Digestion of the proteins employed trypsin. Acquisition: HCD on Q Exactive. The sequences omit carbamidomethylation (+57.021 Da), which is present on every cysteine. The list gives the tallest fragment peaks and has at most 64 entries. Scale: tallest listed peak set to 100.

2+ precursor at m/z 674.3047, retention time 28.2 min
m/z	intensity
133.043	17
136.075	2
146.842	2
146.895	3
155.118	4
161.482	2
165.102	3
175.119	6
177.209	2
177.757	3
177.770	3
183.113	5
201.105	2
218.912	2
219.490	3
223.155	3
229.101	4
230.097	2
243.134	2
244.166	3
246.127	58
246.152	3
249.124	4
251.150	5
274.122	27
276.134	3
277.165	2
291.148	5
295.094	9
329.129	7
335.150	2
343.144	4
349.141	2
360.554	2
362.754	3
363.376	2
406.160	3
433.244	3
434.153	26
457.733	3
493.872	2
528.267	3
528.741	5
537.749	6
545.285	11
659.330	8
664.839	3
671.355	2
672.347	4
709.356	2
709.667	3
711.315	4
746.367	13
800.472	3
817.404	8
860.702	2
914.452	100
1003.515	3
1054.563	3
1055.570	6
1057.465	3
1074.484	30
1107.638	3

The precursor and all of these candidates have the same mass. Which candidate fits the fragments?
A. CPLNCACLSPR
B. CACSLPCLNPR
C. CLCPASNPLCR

Choice C, CLCPASNPLCR.

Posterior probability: 0.99
What each peak is: a1 = 133.043 | y1 = 175.119 | a2 = 246.127 | b2 = 274.122 | int(CPA) = 329.129 | y2 = 335.150 | a3 = 406.160 | b3 = 434.153 | y8++ = 457.733 | y4-NH3 = 528.267 | y9-H2O++ = 528.741 | y9++ = 537.749 | y4 = 545.285 | y5 = 659.330 | y6 = 746.367 | y7 = 817.404 | y8 = 914.452 | y9-NH3 = 1057.465 | y9 = 1074.484